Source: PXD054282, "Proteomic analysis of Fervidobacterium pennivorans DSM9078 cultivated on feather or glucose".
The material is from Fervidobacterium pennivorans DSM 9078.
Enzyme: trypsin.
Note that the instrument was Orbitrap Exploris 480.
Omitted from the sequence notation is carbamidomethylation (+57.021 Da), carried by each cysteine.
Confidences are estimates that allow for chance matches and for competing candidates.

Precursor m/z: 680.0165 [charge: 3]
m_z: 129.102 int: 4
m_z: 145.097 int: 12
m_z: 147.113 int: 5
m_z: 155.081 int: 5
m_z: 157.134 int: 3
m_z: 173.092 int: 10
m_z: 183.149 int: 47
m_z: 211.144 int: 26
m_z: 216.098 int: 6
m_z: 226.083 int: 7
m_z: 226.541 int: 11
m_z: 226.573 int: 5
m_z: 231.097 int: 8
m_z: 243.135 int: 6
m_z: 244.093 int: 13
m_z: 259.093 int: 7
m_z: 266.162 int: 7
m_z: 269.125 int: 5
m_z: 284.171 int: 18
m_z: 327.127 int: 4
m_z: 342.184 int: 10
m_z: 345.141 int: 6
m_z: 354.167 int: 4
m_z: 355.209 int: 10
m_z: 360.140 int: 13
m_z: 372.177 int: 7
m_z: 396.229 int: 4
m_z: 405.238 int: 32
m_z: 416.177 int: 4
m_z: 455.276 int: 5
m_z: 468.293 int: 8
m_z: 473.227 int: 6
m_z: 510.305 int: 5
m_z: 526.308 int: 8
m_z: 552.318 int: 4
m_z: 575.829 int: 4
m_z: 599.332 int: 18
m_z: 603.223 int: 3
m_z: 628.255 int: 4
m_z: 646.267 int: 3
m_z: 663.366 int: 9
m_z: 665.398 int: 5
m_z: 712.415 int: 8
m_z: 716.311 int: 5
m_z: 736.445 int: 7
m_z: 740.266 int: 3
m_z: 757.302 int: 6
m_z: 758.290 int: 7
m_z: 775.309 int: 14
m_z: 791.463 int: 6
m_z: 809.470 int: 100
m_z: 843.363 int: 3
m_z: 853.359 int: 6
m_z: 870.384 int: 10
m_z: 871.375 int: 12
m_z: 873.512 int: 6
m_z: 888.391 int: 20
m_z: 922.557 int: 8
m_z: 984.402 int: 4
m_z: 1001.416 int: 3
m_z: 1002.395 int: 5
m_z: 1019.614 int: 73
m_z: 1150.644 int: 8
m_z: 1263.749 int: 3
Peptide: ATNETEELMPLPIMLAHK (prob. 99%)
Modified residues: none | Error: +0.1 ppm | Intensity explained: 88% | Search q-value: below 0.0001 | From protein: S-adenosylmethionine synthase (metK, H9UAG0) | Protein positions: 137-154 | Protein's organism: Fervidobacterium pennivorans | Neutral mass: 2037.028 Da | Termini: one end was not made by the enzyme | Residues whose order the peaks leave open: A1-T2, N3-E4, T5-E6
Marked peaks: 129.10 -> y1-H2O, 145.10 -> a2, 147.11 -> y1, 155.08 -> b2-H2O, 173.09 -> b2, 183.15 -> int(PL-CO), 211.14 -> int(PL), 216.10 -> int(TN), 226.08 -> int(NE-H2O), 231.10 -> int(ET), 243.14 -> int(EL), 244.09 -> int(NE), 259.09 -> int(EE), 266.16 -> y2-H2O, 269.13 -> b3-H2O, 284.17 -> y2, 327.13 -> int(TNE-H2O), 342.18 -> int(LMP), 345.14 -> int(TNE), 354.17 -> int(EEL-H2O), 355.21 -> y3, 360.14 -> int(ETE), 372.18 -> int(EEL), 405.24 -> y7++, 416.18 -> b4, 468.29 -> y4, 473.23 -> int(TEEL), 510.31 -> y9++, 526.31 -> int(PIMLA), 552.32 -> int(PLPIM), 575.83 -> y10++, 599.33 -> y5, 628.26 -> b6-H2O, 646.27 -> b6, 663.37 -> int(PIMLAH), 712.42 -> y6, 757.30 -> b7-H2O, 758.29 -> b7-NH3, 775.31 -> b7, 809.47 -> y7, 870.38 -> b8-H2O, 871.38 -> b8-NH3, 888.39 -> b8, 922.56 -> y8, 1001.42 -> b9-H2O, 1019.61 -> y9, 1150.64 -> y10